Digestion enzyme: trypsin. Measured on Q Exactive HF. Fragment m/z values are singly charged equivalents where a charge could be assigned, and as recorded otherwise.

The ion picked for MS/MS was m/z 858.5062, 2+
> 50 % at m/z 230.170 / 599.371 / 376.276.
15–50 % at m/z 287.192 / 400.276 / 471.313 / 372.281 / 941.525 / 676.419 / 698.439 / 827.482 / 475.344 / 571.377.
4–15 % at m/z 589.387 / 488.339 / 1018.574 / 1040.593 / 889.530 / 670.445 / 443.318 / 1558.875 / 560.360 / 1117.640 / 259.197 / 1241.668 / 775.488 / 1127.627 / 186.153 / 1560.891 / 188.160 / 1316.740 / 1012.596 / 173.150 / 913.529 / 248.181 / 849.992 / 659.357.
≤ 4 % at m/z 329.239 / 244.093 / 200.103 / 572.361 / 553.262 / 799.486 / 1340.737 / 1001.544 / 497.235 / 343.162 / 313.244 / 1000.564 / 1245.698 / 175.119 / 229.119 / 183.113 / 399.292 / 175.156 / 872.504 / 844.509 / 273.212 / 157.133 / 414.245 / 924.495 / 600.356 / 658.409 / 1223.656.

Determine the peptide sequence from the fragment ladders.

A precursor at m/z 858.5062 with charge 2+ means a neutral mass of 1714.998 Da.

y ladder (C-terminus first), start = water + proton (19.018):
y1 376.276: +357.258 = K(+229.16)
y2 475.344: +99.068 = V
y3 589.387: +114.043 = N
y4 676.419: +87.032 = S
y5 775.488: +99.069 = V
y6 889.530: +114.042 = N
y7 1018.574: +129.044 = E
y8 1117.640: +99.066 = V
y9 1245.698: +128.058 = Q
y10 1316.740: +71.042 = A
From: last y ion; to: whole peptide (MH+); difference: 399.27 = maybe A + V, or G + L/I, after taking off the terminal +229.16; order not shown

Reading the b ions from the N-terminus, with a proton (1.007) as the start:
b1 287.192: +286.185 = G with the terminal +229.16
b2 400.276: +113.084 = L/I
b3 471.313: +71.037 = A
b4 599.371: +128.058 = Q
b5 698.439: +99.068 = V
b6 827.482: +129.043 = E
b7 941.525: +114.043 = N
b8 1040.593: +99.068 = V
b9 1127.627: +87.034 = S
b10 1241.668: +114.041 = N
b11 1340.737: +99.069 = V
Going from the last b ion to the whole peptide (MH+ minus water): 357.26 = K(+229.16)

Spectrum assigned to [+229.1629]-GIAQVENVSNVK[+229.1629] (calc. 1714.998 Da). The ladders do not distinguish L from I.

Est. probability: 99%
Explained peaks:
| m/z | ion |
|---|---|
| 200.103 | int(AQ) |
| 229.119 | int(VE) |
| 230.170 | tag ion |
| 244.093 | int(EN) |
| 259.197 | a1 |
| 287.192 | b1 |
| 343.162 | int(VEN) |
| 372.281 | a2 |
| 376.276 | y1 |
| 400.276 | b2 |
| 443.318 | a3 |
| 471.313 | b3 |
| 475.344 | y2 |
| 571.377 | y3-H2O |
| 572.361 | y3-NH3 |
| 589.387 | y3 |
| 599.371 | b4 |
| 658.409 | y4-H2O |
| 670.445 | a5 |
| 676.419 | y4 |
| 698.439 | b5 |
| 775.488 | y5 |
| 799.486 | a6 |
| 827.482 | b6 |
| 849.992 | parent-NH3++ |
| 872.504 | y6-NH3 |
| 889.530 | y6 |
| 913.529 | a7 |
| 924.495 | b7-NH3 |
| 941.525 | b7 |
| 1000.564 | y7-H2O |
| 1001.544 | y7-NH3 |
| 1012.596 | a8 |
| 1018.574 | y7 |
| 1040.593 | b8 |
| 1117.640 | y8 |
| 1127.627 | b9 |
| 1223.656 | b10-H2O |
| 1241.668 | b10 |
| 1245.698 | y9 |
| 1316.740 | y10 |
| 1340.737 | b11 |